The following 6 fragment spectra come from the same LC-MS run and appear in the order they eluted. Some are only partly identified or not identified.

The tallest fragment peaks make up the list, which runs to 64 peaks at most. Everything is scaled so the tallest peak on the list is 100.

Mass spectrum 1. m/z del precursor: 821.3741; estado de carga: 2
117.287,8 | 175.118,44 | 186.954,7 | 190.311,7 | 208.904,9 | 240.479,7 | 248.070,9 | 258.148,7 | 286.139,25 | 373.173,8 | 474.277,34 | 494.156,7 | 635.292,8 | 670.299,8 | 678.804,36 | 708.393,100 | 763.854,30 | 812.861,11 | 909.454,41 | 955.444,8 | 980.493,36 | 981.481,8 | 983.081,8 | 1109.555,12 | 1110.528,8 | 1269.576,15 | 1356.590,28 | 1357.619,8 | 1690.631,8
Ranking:
- DGISC(cam)EASNPHGNKR, probability 99%
Calculated mass: 1640.7325 Da
Precursor mass error: +0.7 ppm
Share of listed intensity explained: 83%
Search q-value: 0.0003
Ions assigned: 175.118 [y_1]; 248.070 [SC(cam) internal]; 258.148 [a_3]; 286.139 [b_3]; 373.173 [b_4]; 474.277 [y_4]; 635.292 [y_11²⁺]; 670.299 [y_12-NH3²⁺]; 678.804 [y_12²⁺]; 708.393 [y_6]; 763.854 [y_14²⁺]; 812.861 [prec-NH3²⁺]; 909.454 [y_8]; 980.493 [y_9]; 1109.555 [y_10]; 1269.576 [y_11]; 1356.590 [y_12]

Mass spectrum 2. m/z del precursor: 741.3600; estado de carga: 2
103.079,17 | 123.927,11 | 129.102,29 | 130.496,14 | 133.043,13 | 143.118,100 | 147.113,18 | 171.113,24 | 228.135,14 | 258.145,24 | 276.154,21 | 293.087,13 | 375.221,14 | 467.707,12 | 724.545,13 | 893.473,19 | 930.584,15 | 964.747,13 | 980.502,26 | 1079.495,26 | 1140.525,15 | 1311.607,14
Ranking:
- AVGNC(cam)SYNQLVEK, probability 99%
Calculated mass: 1480.6980 Da
Precursor mass error: +5.0 ppm
Share of listed intensity explained: 71%
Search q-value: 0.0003
Ions assigned: 129.102 [y_1-H2O]; 133.043 [imm(C(cam))]; 143.118 [a_2]; 147.113 [y_1]; 171.113 [b_2]; 228.135 [b_3]; 258.145 [y_2-H2O]; 276.154 [y_2]; 375.221 [y_3]; 893.473 [y_7]; 980.502 [y_8]; 1140.525 [y_9]; 1311.607 [y_11]

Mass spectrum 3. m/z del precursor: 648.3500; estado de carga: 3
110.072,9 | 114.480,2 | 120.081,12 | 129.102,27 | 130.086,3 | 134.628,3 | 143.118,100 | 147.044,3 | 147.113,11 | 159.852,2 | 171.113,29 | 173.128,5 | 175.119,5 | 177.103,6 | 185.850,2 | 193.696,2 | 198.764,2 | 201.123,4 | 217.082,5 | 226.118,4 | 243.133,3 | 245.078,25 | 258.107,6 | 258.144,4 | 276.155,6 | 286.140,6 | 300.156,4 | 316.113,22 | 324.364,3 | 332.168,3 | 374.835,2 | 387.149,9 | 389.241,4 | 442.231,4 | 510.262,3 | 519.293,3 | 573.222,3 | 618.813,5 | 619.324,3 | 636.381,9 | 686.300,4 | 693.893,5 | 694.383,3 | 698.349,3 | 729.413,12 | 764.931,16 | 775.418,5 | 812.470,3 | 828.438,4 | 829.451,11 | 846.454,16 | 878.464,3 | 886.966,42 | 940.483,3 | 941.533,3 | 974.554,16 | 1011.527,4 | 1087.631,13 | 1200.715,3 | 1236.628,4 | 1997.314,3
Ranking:
- AVDEAADALLKAKEELEK, probability 99%
Calculated mass: 1942.0259 Da
Precursor mass error: +1.2 ppm
Share of listed intensity explained: 77%
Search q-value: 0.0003
Ions assigned: 129.102 [y_1-H2O]; 130.086 [y_1-NH3]; 143.118 [a_2]; 147.113 [y_1]; 171.113 [b_2]; 217.082 [DE-CO internal]; 243.133 [EL internal]; 245.078 [DE internal]; 258.107 [AAD internal]; 258.144 [a_3]; 276.155 [y_2]; 286.140 [b_3]; 300.156 [DAL internal]; 316.113 [DEA internal]; 387.149 [DEAA internal]; 389.241 [y_3]; 636.381 [y_11²⁺]; 693.893 [y_12²⁺]; 729.413 [y_13²⁺]; 764.931 [y_14²⁺]; 775.418 [y_6]; 828.438 [y_7-H2O]; 829.451 [y_15²⁺]; 846.454 [y_7]; 886.966 [y_16²⁺]; 974.554 [y_8]; 1087.631 [y_9]; 1200.715 [y_10]

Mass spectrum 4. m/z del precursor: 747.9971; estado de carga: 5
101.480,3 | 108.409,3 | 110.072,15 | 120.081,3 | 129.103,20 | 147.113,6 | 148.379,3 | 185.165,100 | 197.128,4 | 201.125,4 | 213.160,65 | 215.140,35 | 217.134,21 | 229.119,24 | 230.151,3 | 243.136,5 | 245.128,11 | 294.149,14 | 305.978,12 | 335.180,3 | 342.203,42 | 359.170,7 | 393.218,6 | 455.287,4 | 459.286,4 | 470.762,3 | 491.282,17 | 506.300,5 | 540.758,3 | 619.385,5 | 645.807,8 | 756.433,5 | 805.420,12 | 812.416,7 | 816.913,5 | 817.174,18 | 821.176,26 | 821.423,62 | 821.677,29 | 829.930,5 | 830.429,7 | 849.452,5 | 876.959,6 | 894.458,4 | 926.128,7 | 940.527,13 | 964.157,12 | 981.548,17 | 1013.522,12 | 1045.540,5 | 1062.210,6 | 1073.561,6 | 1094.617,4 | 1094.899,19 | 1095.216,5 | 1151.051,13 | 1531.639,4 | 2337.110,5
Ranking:
- IVEIPFNSTNKYQLSIHKNPNTSEPQHLLVM(ox)K, probability 90%
Calculated mass: 3734.9454 Da
Precursor mass error: +1.0 ppm
Share of listed intensity explained: 57%
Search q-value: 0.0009
Ions assigned: 110.072 [imm(H)]; 120.081 [imm(F)]; 129.103 [y_1-H2O]; 147.113 [y_1]; 185.165 [a_2]; 201.125 [LS internal]; 213.160 [b_2]; 215.140 [EI-CO internal]; 217.134 [PF-CO internal]; 229.119 [VE internal]; 230.151 [y_2-CH4SO]; 243.136 [EI internal]; 245.128 [PF internal]; 294.149 [y_2]; 342.203 [b_3]; 359.170 [PFN internal]; 393.218 [y_3]; 455.287 [b_4]; 459.286 [y_8-CH4SO²⁺]; 491.282 [y_8²⁺]; 506.300 [y_4]; 619.385 [y_5]; 812.416 [y_14²⁺]; 981.548 [y_8]; 1062.210 [y_27³⁺]

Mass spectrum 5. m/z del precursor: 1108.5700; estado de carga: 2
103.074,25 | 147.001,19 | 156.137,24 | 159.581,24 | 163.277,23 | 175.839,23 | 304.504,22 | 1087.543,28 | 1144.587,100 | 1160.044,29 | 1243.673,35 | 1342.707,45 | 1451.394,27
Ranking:
- MSINAEEVVVGDLVEVKGGDR, probability 60%
Ions assigned: 1144.587 [y_11]; 1243.673 [y_12]; 1342.707 [y_13]

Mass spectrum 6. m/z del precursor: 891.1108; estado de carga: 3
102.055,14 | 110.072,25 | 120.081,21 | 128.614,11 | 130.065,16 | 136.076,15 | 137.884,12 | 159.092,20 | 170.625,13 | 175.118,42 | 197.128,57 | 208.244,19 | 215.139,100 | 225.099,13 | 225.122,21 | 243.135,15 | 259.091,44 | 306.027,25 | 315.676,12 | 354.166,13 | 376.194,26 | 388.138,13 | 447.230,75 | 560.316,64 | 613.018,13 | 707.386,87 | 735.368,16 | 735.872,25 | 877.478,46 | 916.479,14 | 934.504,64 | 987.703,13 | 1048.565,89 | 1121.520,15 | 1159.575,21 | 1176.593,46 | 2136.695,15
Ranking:
- ELEEETGLHTGWIQNGGLFIASNR, probability 90%
Calculated mass: 2670.3038 Da
Precursor mass error: +2.5 ppm
Share of listed intensity explained: 75%
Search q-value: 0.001
Ions assigned: 102.055 [a_1]; 110.072 [imm(H)]; 120.081 [imm(F)]; 159.092 [imm(W)]; 175.118 [y_1]; 215.139 [a_2]; 225.122 [b_2-H2O]; 243.135 [b_2]; 259.091 [EE internal]; 354.166 [b_3-H2O]; 376.194 [y_3]; 388.138 [EEE internal]; 447.230 [y_4]; 560.316 [y_5]; 707.386 [y_6]; 877.478 [y_8]; 934.504 [y_9]; 1048.565 [y_10]; 1121.520 [b_10-H2O]; 1159.575 [y_11-NH3]; 1176.593 [y_11]

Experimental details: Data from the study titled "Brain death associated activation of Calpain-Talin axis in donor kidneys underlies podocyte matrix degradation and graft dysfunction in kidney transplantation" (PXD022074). The analysed material came from Homo sapiens. Recorded for this sample: run type: fraction series; material: kidney cortex biopsy, pooled; fraction: gel slice 08. Digestion: trypsin. The instrument used was Q Exactive HF.